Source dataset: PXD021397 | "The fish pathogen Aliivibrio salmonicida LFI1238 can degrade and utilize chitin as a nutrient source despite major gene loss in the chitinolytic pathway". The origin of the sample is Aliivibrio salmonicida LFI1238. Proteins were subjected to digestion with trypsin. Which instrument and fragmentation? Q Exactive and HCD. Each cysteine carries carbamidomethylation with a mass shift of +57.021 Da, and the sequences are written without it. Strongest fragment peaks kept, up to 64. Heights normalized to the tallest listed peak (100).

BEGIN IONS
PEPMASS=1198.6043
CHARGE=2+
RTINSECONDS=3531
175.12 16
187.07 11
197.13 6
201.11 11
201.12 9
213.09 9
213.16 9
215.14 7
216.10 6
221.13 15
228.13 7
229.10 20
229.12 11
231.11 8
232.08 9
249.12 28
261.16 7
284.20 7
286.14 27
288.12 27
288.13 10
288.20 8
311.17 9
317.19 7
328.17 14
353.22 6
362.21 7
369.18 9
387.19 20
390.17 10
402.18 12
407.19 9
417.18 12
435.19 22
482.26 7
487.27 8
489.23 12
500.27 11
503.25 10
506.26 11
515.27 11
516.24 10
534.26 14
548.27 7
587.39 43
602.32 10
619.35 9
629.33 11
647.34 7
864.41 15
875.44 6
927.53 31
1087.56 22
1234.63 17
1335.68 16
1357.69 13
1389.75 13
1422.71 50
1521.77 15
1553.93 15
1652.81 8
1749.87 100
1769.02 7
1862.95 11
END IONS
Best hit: FTGEVLPMVSTFCPQDSIVLR
Match confidence: 99%
PTMs: only the fixed ones
Molecular formula: C107H170N26O32S2
Calculated mass: 2395.1916 Da
Precursor error: +1.0 ppm
Bond coverage: 14 of 20
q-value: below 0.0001
Source protein: Aminotransferase (VSAL_II0078, B6EQ64)
Position in protein: 202-222
Neutral mass: 2395.194 Da
Order taken from the database: F1-T2, G3-E4, P14-D16, S17-V19
What each peak is:
* 1749.87 = y15
* 1422.71 = y12
* 587.39 = y5
* 927.53 = y8
* 249.12 = b2
* 288.12 = int TGE
* 286.14 = int GEV
* 1087.56 = y9
* 435.19 = b4
* 387.19 = int TGEV
* 229.10 = int PM
* 1234.63 = y10
* 175.12 = y1
* 1335.68 = y11
* 221.13 = a2
* 1521.77 = y13
* 534.26 = b5
* 328.17 = int PMV
* 417.18 = b4-H2O
* 629.33 = b6-H2O
* 229.12 = int EV
* 201.11 = int PM-CO
* 1862.95 = y16
* 187.07 = int GE
* 506.26 = a5
* 288.13 = b3-H2O
* 516.24 = b5-H2O
* 407.19 = a4
* 213.16 = int VL
* 619.35 = a6
* 201.12 = int SI
* 288.20 = y2
* 231.11 = b2-H2O
* 1652.81 = y14
* 647.34 = b6
* 875.44 = b8
Likely also present: ACIGIITNPVNTTVAIAAEVLKK (2+, m/z 1198.68): b2 232.08, b4 402.18, b5 515.27, y15 1553.93, y17 1769.02